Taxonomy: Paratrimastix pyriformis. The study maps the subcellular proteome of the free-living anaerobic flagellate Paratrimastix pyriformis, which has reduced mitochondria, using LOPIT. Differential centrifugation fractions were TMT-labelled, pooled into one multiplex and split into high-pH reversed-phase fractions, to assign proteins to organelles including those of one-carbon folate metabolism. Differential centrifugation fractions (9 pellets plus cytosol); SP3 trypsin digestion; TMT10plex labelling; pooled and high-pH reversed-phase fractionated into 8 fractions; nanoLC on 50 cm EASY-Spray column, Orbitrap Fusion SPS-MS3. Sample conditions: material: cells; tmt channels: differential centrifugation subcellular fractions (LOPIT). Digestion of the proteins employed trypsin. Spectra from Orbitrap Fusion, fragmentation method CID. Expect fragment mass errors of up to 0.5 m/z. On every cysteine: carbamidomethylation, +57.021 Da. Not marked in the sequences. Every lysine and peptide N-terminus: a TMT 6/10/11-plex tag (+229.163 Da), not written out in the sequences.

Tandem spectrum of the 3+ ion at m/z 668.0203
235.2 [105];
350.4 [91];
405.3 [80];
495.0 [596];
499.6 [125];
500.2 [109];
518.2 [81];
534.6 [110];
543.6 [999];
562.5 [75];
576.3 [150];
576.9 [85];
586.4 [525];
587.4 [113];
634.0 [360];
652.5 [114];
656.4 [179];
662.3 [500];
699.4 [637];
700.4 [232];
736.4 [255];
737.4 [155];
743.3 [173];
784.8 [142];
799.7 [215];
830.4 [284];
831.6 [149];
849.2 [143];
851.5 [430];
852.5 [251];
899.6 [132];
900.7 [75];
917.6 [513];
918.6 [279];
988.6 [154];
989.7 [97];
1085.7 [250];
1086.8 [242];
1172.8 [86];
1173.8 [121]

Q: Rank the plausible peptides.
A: DIGAIMSPHDAFLVMR
Estimated confidence: secure

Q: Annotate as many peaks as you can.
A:
  350.4 b5++
  405.3 y3+
  495.0 y8++
  518.2 y4+
  543.6 y9++
  576.3 b9++
  586.4 b4+
  587.4 b4+ M+1
  634.0 b10++
  652.5 y11++
  662.3 precursor-H2O+++
  699.4 b5+
  700.4 b5+ M+1
  736.4 y6+
  737.4 y6+ M+1
  743.3 b12++
  799.7 b13++
  830.4 b6+
  849.2 b14++
  851.5 y7+
  852.5 y7+ M+1
  899.6 b7-H2O+
  900.7 b7-H2O+ M+1
  917.6 b7+
  918.6 b7+ M+1
  988.6 y8+
  989.7 y8+ M+1
  1085.7 y9+
  1172.8 y10+

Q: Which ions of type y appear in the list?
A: y3, y4, y6, y7, y8, y9, y10 and y11.

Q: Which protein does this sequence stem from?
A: Methionine gamma-lyase (PAPYR_5066, A0ABQ8UQM8), residues 293 to 308.